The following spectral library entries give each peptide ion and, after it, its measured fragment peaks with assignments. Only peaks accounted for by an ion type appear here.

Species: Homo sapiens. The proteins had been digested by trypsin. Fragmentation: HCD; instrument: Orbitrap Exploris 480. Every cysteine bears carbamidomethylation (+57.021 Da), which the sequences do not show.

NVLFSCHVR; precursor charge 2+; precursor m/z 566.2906
120.081 24 imm. F
175.120 19 y1
186.124 100 a2
214.119 41 b2
571.280 19 y4
658.315 38 y5
805.379 71 y6
918.473 60 y7
Reliability: 99%